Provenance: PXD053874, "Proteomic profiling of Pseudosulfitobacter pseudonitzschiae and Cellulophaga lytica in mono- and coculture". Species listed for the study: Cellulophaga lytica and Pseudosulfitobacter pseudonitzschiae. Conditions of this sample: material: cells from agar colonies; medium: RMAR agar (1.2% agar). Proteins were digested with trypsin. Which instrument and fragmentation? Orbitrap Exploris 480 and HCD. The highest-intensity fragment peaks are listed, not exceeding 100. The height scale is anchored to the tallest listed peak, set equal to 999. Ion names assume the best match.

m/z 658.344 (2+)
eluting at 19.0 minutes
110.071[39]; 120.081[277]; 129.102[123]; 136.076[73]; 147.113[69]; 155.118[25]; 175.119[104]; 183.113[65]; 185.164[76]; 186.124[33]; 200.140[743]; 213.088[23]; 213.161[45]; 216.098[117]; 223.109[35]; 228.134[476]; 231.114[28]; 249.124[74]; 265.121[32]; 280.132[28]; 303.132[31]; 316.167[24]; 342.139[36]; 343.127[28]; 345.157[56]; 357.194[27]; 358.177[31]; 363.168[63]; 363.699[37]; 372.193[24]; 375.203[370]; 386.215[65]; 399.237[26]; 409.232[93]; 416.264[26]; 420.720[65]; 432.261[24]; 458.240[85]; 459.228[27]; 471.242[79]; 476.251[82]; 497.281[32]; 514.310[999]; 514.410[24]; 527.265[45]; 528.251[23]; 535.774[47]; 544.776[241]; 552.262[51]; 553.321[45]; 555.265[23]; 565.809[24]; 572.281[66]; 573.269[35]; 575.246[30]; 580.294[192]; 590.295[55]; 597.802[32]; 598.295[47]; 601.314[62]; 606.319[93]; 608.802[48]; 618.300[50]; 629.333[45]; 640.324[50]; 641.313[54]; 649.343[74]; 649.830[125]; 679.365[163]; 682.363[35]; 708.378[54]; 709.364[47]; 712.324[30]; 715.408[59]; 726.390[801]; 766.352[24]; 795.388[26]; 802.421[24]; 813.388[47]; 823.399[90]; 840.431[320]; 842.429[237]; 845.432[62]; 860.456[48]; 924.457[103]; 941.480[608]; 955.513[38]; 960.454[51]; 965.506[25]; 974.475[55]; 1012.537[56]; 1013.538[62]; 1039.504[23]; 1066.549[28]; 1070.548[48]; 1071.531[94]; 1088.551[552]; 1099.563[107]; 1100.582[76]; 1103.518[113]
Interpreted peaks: 147.113 = y1 +K, 514.310 = y4 +PNR, 629.333 = y5 +D, 726.390 = y6 +P, 363.699 = y6^2+, 840.431 = y7 +N, 420.720 = y7^2+, 941.480 = y8 +T, 471.242 = y8^2+, 1088.551 = y9 +F, 544.776 = y9^2+, 601.314 = y10^2+ +L, 228.134 = b2 +NL, 375.203 = b3 +F, 476.251 = b4 +T, 590.295 = b5 +N, 129.102 = y1-18, 497.281 = y4-17, 708.378 = y6-18, 709.364 = y6-17, 823.399 = y7-17, 924.457 = y8-17, 1070.548 = y9-18, 1071.531 = y9-17, 535.774 = y9-18^2+, 357.194 = b3-18, 358.177 = b3-17, 458.240 = b4-18, 459.228 = b4-17, 572.281 = b5-18, 573.269 = b5-17, 200.140 = a2, 649.830 = precursor-17^2+, 213.088 = int PD, 216.098 = int TN, 231.114 = int FT-18, 249.124 = int FT, 345.157 = int FTN-18, 363.168 = int FTN, 120.081 = immonium F
Interpretation: NLFTNPDPNRK
Reliability: confident, 99%
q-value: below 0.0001 | Taxon: Cellulophaga lytica